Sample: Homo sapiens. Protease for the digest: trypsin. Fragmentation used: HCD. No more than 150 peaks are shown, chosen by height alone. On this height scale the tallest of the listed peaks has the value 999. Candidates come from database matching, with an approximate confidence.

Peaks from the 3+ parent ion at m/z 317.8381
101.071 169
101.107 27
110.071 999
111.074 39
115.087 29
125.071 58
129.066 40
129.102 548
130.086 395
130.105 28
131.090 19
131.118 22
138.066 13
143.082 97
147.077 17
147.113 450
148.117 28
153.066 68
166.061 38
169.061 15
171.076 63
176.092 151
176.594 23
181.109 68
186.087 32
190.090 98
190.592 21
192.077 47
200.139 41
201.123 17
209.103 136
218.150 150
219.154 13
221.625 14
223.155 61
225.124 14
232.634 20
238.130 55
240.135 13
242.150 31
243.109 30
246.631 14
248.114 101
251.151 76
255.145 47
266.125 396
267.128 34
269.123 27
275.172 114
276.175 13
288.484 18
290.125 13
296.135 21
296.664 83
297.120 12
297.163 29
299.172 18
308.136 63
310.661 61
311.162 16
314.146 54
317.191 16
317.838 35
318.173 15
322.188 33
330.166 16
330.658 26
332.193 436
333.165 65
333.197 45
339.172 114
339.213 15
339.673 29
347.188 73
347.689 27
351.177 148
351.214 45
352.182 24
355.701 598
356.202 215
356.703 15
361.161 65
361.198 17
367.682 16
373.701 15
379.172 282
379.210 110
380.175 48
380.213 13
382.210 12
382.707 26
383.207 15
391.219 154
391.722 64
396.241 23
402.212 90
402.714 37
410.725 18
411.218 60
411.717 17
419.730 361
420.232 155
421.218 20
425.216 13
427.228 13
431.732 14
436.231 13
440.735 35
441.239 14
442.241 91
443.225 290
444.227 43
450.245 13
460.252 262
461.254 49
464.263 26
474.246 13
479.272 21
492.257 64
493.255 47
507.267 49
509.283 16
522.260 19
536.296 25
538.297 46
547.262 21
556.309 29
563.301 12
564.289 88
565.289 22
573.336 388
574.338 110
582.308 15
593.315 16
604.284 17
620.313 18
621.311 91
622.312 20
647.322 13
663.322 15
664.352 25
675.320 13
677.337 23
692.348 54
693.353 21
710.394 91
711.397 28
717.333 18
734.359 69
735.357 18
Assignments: y1 +K = 147.113, y2 +A = 218.150, y3 +G = 275.172, y4 +G = 332.193, y5 +Q = 460.252, y6 +L = 573.336, y7 +H = 710.394, y7^2 = 355.701, y8^2 +A = 391.219, y9^2 +G = 419.730, b2 +(+42.01)-AG = 171.076, b4 +AH = 379.172, b4^2 = 190.090, b5 +L = 492.257, b5^2 = 246.631, b6 +Q = 620.313, b6^2 = 310.661, b7 +G = 677.337, b7^2 = 339.172, b8 +G = 734.359, b8^2 = 367.682, y1-H2O = 129.102, y1-NH3 = 130.086, y2-H2O = 200.139, y2-NH3 = 201.123, y5-NH3 = 443.225, y6-NH3 = 556.309, y7-NH3^2 = 347.188, y8-NH3^2 = 382.707, y9-NH3^2 = 411.218, b2-H2O = 153.066, b4-H2O = 361.161, b5-H2O = 474.246, b7-H2O^2 = 330.166, b7-NH3^2 = 330.658, b8-NH3 = 717.333, a2 = 143.082, a4 = 351.177, a5 = 464.263, precursor^3 = 317.838, internal GA = 129.066, internal AH-CO = 181.109, internal QG = 186.087, internal AH = 209.103, internal HL-CO = 223.155, internal LQ = 242.150, internal QGG = 243.109, internal HL = 251.151, internal GAH = 266.125, internal LQG = 299.172, internal QGGA = 314.146, internal AHL = 322.188, internal HLQ = 379.210, internal HLQG = 436.231, internal AHLQ = 450.245, immonium Q = 101.071, immonium K = 101.107, immonium H = 110.071, immonium H isotope = 111.074, y1-H2O isotope = 130.105, y1-NH3 isotope = 131.090, y1 isotope = 148.117, b4^2 isotope = 190.592, y2 isotope = 219.154, internal GAH isotope = 267.128, y3 isotope = 276.175, b6^2 isotope = 311.162, precursor^3 isotope = 318.173, y4 isotope = 333.197, b7^2 isotope = 339.673, y7-NH3^2 isotope = 347.689, a4 isotope = 352.182, y7^2 isotope = 356.202, y7^2 2nd isotope = 356.703, b4 isotope = 380.175, internal HLQ isotope = 380.213, y8-NH3^2 isotope = 383.207, y8^2 isotope = 391.722, y9-NH3^2 isotope = 411.717, y9^2 isotope = 420.232, y5-NH3 isotope = 444.227, y5 isotope = 461.254, y6 isotope = 574.338, y7 isotope = 711.397, b8 isotope = 735.357
Sequences that fit:
* (+42.01)-AGAHLQGGAK (near certain)
Matched intensity: 81%
Source protein: Glyceraldehyde-3-phosphate dehydrogenase (GAPDH, P04406)
Species: Homo sapiens